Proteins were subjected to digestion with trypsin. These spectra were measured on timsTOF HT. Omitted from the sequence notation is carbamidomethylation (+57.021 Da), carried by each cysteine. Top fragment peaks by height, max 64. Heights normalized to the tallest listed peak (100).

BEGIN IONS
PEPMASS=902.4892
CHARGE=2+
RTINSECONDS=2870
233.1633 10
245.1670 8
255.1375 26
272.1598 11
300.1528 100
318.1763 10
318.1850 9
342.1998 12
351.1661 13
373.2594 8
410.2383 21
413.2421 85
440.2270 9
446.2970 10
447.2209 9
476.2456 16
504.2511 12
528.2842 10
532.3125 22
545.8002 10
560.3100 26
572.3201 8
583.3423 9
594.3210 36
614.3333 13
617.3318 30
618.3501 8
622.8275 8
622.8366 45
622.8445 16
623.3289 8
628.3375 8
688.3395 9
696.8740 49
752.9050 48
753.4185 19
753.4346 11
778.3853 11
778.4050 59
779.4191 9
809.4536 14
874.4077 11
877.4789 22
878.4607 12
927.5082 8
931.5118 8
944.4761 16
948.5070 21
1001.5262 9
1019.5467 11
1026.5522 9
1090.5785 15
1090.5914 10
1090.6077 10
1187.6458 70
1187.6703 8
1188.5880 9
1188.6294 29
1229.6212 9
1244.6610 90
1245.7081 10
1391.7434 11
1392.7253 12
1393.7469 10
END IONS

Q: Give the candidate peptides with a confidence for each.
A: DAILFGPAAAVYENKPK
Certainty: confident, 99%

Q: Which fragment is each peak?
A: 272.16 = a(3), 300.15 = b(3), 410.24 = PAAAV internal, 413.24 = b(4), 532.31 = a(5), 545.80 = y(10)^2+, 560.31 = b(5), 594.32 = y(11)^2+, 614.33 = y(12)-17^2+, 617.33 = b(6), 622.84 = y(12)^2+, 752.91 = y(14)^2+, 778.41 = y(6), 809.45 = y(15)^2+, 877.48 = y(7), 927.51 = b(10), 948.51 = y(8), 1001.53 = y(9)-18, 1019.55 = y(9), 1026.55 = b(11), 1090.59 = y(10), 1187.65 = y(11), 1244.66 = y(12), 1391.74 = y(13)

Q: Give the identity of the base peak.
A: m/z 300.1528 is labelled b(3), which refers to the first 3 residues (DAI), charge 1+.

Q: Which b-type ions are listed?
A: b3, b4, b5, b6, b10 and b11.

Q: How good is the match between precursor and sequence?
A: Since the calculated m/z is 902.4856, the error works out to +4.0 ppm.